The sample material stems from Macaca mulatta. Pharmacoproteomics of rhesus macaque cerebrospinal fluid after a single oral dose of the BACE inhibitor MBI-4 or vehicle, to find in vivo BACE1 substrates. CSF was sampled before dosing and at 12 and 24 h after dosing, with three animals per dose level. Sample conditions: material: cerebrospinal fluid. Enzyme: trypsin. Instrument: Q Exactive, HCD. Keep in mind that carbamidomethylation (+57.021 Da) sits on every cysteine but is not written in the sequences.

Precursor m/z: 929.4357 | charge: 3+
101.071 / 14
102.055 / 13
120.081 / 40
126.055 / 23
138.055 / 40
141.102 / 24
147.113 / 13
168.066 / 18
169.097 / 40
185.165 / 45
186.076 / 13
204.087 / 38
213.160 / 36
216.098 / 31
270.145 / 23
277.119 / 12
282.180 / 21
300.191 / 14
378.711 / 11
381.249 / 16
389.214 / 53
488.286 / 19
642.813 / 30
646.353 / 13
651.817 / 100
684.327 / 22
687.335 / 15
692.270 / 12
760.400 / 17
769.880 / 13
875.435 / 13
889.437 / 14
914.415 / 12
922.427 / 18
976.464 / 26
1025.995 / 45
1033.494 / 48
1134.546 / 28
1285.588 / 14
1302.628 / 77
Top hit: LVSVTCDFFESQAPATGSENSAVNQK [0.99]
Modifications: only the fixed ones; Formula: C118H184N32O44S; Calculated monoisotopic mass: 2785.2865 Da; Share of listed intensity explained: 76%; Backbone bonds with an ion: 15 of 25
Fragment assignments:
m/z 651.817: y13(2+)
m/z 1302.628: y13
m/z 389.214: y3
m/z 1033.494: y10
m/z 185.165: a2
m/z 120.081: Imm-F
m/z 169.097: internal AP
m/z 213.160: b2
m/z 216.098: internal SQ
m/z 642.813: y13-18(2+)
m/z 1134.546: y11
m/z 976.464: y9
m/z 141.102: internal AP-28
m/z 270.145: internal PAT
m/z 282.180: b3-18
m/z 488.286: y4
m/z 922.427: b8
m/z 760.400: y7
m/z 381.249: b4-18
m/z 687.335: y14(2+)
m/z 1285.588: b11
m/z 889.437: y8
m/z 101.071: Imm-Q
m/z 300.191: b3
m/z 646.353: y6
m/z 102.055: Imm-E
m/z 147.113: y1
m/z 277.119: internal FE